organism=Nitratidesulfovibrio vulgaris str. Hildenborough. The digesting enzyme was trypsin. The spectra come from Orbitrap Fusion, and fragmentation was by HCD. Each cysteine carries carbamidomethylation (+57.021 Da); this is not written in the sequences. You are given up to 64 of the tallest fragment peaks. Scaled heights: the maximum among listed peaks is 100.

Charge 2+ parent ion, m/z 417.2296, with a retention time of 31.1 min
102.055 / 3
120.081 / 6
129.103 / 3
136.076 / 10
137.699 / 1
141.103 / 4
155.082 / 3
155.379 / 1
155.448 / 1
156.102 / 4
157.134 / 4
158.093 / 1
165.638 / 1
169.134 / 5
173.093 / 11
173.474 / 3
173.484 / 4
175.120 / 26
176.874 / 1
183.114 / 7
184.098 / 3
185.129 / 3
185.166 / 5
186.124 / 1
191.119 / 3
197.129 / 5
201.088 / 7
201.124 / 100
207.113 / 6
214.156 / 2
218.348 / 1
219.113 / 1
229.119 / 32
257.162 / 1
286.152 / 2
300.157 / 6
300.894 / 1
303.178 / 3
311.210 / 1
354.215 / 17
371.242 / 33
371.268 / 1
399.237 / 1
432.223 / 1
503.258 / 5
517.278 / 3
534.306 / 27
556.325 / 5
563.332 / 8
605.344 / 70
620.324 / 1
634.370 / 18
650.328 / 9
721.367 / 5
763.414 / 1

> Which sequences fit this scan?
DLAYPVR
Match probability: 0.85
Runners-up: -

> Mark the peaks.
imm(Y) 136.076 | internal-LA-CO 157.134 | y1-NH3+ 158.093 | internal-PV-CO 169.134 | y1+ 175.120 | internal-LA 185.129 | internal-PV 197.129 | a2+ 201.124 | b2+ 229.119 | y2-NH3+ 257.162 | b3+ 300.157 | y5++ 303.178 | y3-NH3+ 354.215 | y3+ 371.242 | y4-NH3+ 517.278 | y4+ 534.306 | y5+ 605.344

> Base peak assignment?
The ion a2+ accounts for m/z 201.124: the first 2 residues (DL), charge 1+, minus CO.

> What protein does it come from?
Small ribosomal subunit protein bS6 (rpsF, Q72DH3), residues 47 to 53.

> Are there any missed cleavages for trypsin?
Missed sites: 0.